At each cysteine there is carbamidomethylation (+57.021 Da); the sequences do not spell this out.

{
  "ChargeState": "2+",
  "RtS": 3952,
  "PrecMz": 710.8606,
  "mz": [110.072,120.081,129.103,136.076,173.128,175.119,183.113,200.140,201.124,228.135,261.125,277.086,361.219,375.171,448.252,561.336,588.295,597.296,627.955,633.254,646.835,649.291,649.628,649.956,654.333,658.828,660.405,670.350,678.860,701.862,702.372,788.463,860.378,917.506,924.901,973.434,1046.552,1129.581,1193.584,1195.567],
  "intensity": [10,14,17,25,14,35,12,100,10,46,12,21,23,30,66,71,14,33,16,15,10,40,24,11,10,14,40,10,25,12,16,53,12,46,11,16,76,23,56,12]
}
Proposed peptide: NIM[+15.9949]EEQVLSSVR
Match confidence: low, 50%
Other candidates: NLM[+15.9949]EEQVLSSVR (low, 50%)
The sequence fits with Ile and with Leu.
Measured neutral mass: 1419.707 Da
Assigned peaks, assuming the first: 173.128 internal-LS-CO, 175.119 y1, 183.113 internal-LS-H2O, 200.140 a2, 201.124 internal-LS, 228.135 b2, 261.125 internal-IM[+15.9949], 277.086 internal-M[+15.9949]E, 361.219 y3, 375.171 b3, 448.252 y4, 561.336 y5, 588.295 y10-H2O^2, 597.296 y10^2, 633.254 b5, 660.405 y6, 678.860 prec-CH4SO^2, 788.463 y7, 860.378 b7, 917.506 y8, 1046.552 y9, 1129.581 y10-CH4SO, 1193.584 y10

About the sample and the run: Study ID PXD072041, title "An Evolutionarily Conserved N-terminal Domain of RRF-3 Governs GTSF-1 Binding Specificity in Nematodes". Species listed for the study: Caenorhabditis briggsae and Pristionchus pacificus. Cleavage enzyme: trypsin. Instrument used: Q Exactive Plus. Fragmentation used: HCD.